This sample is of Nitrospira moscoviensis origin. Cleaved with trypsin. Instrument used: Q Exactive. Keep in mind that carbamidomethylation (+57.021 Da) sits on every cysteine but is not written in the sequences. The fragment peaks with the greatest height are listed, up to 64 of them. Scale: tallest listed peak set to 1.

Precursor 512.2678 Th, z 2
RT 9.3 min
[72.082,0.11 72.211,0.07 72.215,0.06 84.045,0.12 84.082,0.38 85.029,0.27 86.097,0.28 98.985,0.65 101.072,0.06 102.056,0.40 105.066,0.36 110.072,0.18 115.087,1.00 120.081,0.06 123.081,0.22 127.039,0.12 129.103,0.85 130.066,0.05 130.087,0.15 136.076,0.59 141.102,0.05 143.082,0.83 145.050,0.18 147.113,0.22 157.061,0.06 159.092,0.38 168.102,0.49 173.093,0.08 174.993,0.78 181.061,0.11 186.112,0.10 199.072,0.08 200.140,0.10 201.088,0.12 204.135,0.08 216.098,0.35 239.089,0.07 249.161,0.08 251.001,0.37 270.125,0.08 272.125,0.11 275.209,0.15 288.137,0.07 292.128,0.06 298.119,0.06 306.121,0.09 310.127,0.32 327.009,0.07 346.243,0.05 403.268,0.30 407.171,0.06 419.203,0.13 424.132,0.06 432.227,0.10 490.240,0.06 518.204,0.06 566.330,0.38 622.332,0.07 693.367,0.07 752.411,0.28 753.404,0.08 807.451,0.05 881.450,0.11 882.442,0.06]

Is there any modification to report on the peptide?
No, none.

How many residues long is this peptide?
Peptide length = 9 residues.

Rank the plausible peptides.
AAEWYGAKK
Chance of being right: 0.99

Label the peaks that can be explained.
imm(E-H2O) (84.045) | imm(K-NH3) (84.082) | imm(E) (102.056) | a2 (115.087) | y1-H2O (129.103) | y1-NH3 (130.087) | imm(Y) (136.076) | b2 (143.082) | y1 (147.113) | imm(W) (159.092) | b3 (272.125) | y2 (275.209) | int. YGA (292.128) | y3 (346.243) | y4 (403.268) | int. WYG (407.171) | y7-H2O(2+) (432.227) | y5 (566.330) | y6 (752.411) | y7 (881.450)

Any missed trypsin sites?
1 altogether: after K8.

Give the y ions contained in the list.
y1, y2, y3, y4, y5, y6 and y7.

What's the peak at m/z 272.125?
The annotation at m/z 272.125 is b3, which stands for the first 3 residues (AAE), charge 1+.